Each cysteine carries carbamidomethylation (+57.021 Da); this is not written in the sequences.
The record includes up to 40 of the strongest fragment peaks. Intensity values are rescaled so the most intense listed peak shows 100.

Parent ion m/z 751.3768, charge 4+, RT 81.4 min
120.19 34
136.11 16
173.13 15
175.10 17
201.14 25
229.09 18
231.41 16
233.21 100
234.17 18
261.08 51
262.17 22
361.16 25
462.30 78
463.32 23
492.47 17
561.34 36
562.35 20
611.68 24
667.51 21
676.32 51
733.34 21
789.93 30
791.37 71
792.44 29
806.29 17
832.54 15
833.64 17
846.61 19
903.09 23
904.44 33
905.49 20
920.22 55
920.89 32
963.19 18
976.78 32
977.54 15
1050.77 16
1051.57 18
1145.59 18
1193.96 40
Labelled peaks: {"y1": 175.10, "y2": 262.17, "y3": 361.16, "y4": 462.30, "y5": 561.34, "y6": 676.32, "y7": 791.37, "y8": 904.44, "y9": 1051.57, "y14^2": 789.93, "y18^3": 667.51, "y22^2": 1193.96, "b2": 261.08, "b17^2": 920.22, "b18^2": 976.78, "a2": 233.21, "Imm-F": 120.19, "y4 M+1": 463.32, "y7 M+1": 792.44, "y8 M+1": 905.49}
Possible sequences: {"FLLDQPTTSAGRHPDSDIFLDDVTVSR": "99%"}
Molecular formula: C131H204N36O45
Calculated monoisotopic mass: 3001.4781 Da
Precursor error: -0.0 ppm
Protein match: Glycogen accumulation regulator GarA (garA, A0QYG2)
Position in protein: 69-95
Protein's organism: Mycolicibacterium smegmatis
Neutral mass: 3001.478 Da

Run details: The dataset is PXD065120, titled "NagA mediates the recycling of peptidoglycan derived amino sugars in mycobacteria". In terms of species, the sample is from Mycolicibacterium smegmatis. Experimental condition: material: whole cells; medium: Middlebrook 7H9; time: mid-exponential phase (OD600 0.8); genotype: nagA deletion mutant. The peptides result from digestion with trypsin. Note that the instrument was Orbitrap Fusion. The fragment scans are low resolution (about ±0.5 m/z).